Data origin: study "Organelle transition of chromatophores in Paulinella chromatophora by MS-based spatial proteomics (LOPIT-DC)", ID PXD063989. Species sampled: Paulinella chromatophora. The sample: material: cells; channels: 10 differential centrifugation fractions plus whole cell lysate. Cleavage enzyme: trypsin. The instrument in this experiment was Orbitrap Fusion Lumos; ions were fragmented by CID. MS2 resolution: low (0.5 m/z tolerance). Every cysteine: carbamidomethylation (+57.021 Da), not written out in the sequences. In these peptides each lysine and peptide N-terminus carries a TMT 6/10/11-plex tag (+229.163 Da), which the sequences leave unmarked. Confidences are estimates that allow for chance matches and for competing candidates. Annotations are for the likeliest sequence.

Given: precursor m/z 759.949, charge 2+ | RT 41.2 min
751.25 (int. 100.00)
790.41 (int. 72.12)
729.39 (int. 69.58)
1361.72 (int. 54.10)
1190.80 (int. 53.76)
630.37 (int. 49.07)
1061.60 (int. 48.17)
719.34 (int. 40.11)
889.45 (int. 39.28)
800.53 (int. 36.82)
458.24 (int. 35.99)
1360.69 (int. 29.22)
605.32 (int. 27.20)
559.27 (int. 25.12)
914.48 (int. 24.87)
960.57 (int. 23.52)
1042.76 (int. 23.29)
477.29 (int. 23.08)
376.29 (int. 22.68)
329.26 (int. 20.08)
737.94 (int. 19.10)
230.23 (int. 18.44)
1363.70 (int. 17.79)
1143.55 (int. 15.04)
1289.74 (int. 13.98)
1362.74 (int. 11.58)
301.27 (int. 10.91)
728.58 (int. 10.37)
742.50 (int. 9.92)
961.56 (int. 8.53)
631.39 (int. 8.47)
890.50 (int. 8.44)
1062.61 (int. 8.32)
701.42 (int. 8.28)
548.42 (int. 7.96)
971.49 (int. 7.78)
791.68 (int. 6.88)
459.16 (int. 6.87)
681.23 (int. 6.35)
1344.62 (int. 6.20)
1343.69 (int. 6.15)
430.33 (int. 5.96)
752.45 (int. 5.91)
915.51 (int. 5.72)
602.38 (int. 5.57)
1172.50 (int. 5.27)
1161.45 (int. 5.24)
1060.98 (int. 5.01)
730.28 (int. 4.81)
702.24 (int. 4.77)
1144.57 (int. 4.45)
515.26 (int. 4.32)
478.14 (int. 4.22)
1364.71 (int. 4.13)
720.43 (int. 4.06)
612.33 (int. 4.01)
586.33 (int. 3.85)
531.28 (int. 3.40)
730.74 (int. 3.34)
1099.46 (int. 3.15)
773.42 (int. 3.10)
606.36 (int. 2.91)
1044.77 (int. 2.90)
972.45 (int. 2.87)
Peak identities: y1 +K (376.29); y2 +T (477.29); y3 +A (548.42); y4 +G (605.32); y5 +N (719.34); y6 +A (790.41); y7 +V (889.45); y8 +A (960.57); y9 +T (1061.60); y10 +E (1190.80); b1 +V (329.26); b2 +E (458.24); b3 +T (559.27); b4 +A (630.37); b5 +V (729.39); b6 +A (800.53); b7 +N (914.48); b8 +G (971.49); b10 +AT (1143.55); y6-NH3 (773.42); b4-H2O (612.33); a1 (301.27); a2 (430.33); a4 (602.38); y5-H2O or a5 (701.42); prec-H2O 2+ (751.25); b2 isotope (459.16); y2 isotope (478.14); y4 isotope (606.36); b4 isotope (631.39); y5 isotope (720.43); b5 isotope (730.28); y7 isotope (890.50); b7 isotope (915.51); y8 isotope (961.56); b8 isotope (972.45); y9 isotope (1062.61); b10 isotope (1144.57)
Candidate: VETAVANGATK, high, 99%
PTMs: only the fixed ones
Backbone bonds with an ion: 10 of 10